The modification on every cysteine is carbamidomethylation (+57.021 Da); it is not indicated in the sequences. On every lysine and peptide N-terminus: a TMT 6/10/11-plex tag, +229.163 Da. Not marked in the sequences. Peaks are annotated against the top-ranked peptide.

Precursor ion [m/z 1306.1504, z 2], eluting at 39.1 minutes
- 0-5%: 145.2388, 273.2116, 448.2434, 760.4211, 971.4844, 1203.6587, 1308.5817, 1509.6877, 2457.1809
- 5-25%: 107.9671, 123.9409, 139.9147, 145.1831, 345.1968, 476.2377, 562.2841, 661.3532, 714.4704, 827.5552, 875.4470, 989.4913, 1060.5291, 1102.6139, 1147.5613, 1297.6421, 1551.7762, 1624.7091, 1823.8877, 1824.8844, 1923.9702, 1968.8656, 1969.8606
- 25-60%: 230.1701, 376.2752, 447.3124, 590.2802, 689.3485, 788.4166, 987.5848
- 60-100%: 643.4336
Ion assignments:
643.4336 y4
689.3485 b4
447.3124 y2
590.2802 b3
788.4166 b5
376.2752 y1
987.5848 y7
230.1701 tag ion
714.4704 y5
345.1968 b1
661.3532 a4
1060.5291 b8
989.4913 b7
1624.7091 b13
1102.6139 y8
476.2377 b2
875.4470 b6
1297.6421 precursor-NH3++
1969.8606 b16 M+1
827.5552 y6
1147.5613 b9
1824.8844 y15 M+1
562.2841 a3
1551.7762 y12
1823.8877 y15
1968.8656 b16
1203.6587 y9
760.4211 a5
1509.6877 b12
448.2434 a2
971.4844 b7-H2O
Shortlist:
#1 DMNVVSNASCTTN(deam)CLAPVAK: high
Modifications: deamidation on N13; Elemental formula: C102[13C]8H185N27[15N]2O37S3; Calculated mass: 2610.2857 Da; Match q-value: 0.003; Measured neutral mass: 2610.286 Da; Stretches of unproven order: C10-T11, P17-V18

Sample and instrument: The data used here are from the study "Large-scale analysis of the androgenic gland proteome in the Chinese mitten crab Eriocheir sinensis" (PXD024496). The sample under study is from Eriocheir sinensis. Conditions of this sample: material: androgenic gland. Protease used: trypsin. These are HCD spectra acquired on Q Exactive HF.